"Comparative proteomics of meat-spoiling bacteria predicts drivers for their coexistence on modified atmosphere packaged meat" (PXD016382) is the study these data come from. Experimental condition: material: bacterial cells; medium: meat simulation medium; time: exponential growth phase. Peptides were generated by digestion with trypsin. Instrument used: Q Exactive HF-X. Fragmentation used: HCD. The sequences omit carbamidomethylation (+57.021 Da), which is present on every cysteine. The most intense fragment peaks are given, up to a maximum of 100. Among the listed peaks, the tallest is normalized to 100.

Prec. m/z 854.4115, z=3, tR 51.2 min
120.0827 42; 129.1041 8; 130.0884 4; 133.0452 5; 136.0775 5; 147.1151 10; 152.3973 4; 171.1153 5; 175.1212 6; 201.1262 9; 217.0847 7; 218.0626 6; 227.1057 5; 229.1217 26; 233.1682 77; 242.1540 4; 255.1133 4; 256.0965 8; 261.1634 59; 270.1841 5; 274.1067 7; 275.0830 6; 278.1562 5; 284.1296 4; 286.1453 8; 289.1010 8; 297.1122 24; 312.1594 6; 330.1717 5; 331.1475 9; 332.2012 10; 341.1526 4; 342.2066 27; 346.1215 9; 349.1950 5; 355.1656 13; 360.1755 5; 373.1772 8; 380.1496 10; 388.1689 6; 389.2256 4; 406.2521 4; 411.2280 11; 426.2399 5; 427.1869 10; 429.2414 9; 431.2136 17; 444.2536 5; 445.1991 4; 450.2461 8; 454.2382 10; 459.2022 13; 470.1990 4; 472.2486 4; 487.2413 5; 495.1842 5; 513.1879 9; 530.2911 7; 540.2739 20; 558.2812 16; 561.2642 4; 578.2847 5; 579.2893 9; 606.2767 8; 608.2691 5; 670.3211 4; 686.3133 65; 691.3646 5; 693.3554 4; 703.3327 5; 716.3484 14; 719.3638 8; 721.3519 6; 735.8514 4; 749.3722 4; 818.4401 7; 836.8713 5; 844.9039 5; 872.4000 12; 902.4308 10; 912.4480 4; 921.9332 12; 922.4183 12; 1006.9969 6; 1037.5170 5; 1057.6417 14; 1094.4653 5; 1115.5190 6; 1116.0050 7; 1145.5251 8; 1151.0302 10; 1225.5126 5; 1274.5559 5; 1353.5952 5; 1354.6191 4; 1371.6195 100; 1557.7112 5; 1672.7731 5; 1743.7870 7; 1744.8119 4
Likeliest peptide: LFAGCGIVADSVPENEWHETAMK (almost certain, 99%)
PTMs: only the fixed ones
Chemical formula: C112H169N29O36S2
Precursor mass error: +15.6 ppm
Bonds covered: 20 of 22
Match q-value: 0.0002
Precursor neutral mass: 2560.213 Da
Interpreted peaks:
y11 1371.6195
a2 233.1682
y11^2 686.3133
b2 261.1634
imm. F 120.0827
y6 716.3484
y15^2 872.4000
y16^2 921.9332
b3 332.2012
y1 147.1151
y21^2 1151.0302
y7 902.4308
internal CGI 331.1475
internal AGCG 346.1215
y5 579.2893
b7 719.3638
y9 1145.5251
b6 606.2767
y4 450.2461
internal AGC 289.1010
internal VADS 373.1772
internal ADS-H2O 256.0965
internal VAD 286.1453
y1-H2O 129.1041
y15 1743.7870
internal ADS 274.1067
b8 818.4401
internal GC 218.0626
internal GCG 275.0830
internal GCGI 388.1689
y20^2 1115.5190
y18^2 1006.9969
internal GI 171.1153
y10 1274.5559
imm. C(cam) 133.0452
y2 278.1562
a7 691.3646
y14^2 836.8713
y13 1557.7112
a6 578.2847
y11-H2O 1353.5952
y3 349.1950
internal PE 227.1057
internal GIV 270.1841
internal PEN 341.1526
y12^2 735.8514
y1-NH3 130.0884
b4 389.2256